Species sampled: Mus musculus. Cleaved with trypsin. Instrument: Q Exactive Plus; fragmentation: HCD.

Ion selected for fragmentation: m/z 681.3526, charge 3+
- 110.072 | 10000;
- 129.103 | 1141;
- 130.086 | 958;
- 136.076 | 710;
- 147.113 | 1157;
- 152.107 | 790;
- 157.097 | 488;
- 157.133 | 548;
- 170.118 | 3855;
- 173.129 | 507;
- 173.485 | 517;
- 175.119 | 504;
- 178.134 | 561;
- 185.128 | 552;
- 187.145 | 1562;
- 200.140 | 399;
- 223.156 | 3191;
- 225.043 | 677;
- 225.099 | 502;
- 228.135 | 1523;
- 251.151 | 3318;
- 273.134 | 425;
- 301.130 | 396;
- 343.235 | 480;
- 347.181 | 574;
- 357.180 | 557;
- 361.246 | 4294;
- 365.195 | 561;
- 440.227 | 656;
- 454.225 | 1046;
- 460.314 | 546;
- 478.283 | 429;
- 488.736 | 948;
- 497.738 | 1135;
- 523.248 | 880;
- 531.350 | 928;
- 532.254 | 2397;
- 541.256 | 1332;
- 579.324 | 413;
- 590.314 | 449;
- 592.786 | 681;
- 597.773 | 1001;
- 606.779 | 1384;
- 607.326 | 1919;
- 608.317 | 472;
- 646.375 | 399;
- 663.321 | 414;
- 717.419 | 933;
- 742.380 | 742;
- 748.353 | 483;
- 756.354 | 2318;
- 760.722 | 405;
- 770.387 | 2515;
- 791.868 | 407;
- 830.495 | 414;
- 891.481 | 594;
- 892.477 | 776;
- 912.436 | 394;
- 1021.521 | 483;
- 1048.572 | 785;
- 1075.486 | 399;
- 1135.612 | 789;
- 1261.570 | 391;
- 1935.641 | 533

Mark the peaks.
110.072 is imm H; 129.103 is y1-H2O+; 130.086 is y1-NH3+; 136.076 is imm Y; 147.113 is y1+; 157.133 is int(IA-CO); 185.128 is int(IA); 200.140 is int(LN-CO); 223.156 is a2+; 225.099 is int(HS); 228.135 is int(LN); 251.151 is b2+; 273.134 is int(YH-CO); 301.130 is int(YH); 343.235 is y2-H2O+; 347.181 is b3-H2O+; 357.180 is int(NLE); 361.246 is y2+; 365.195 is b3+; 454.225 is b7++; 460.314 is y3+; 478.283 is b4+; 488.736 is b8-H2O++; 497.738 is b8++; 531.350 is y4+; 532.254 is b9-H2O++; 541.256 is b9++; 579.324 is a5+; 597.773 is b10-H2O++; 606.779 is b10++; 607.326 is b5+; 646.375 is y5+; 663.321 is b11++; 717.419 is y6+; 756.354 is b13++; 770.387 is b6+; 791.868 is b14++; 830.495 is y7+; 1021.521 is precursor++; 1048.572 is y9+; 1135.612 is y10+

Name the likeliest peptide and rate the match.
HLNLEYHSSMIADAVK(+86.04)K
Reliability: good, 90%

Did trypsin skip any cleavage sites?
No.

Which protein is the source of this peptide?
Isocitrate dehydrogenase [NAD] subunit, mitochondrial (Idh3b, Q91VA7), residues 334 to 350.

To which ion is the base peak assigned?
At m/z 110.072: imm H, corresponding to the immonium ion of histidine.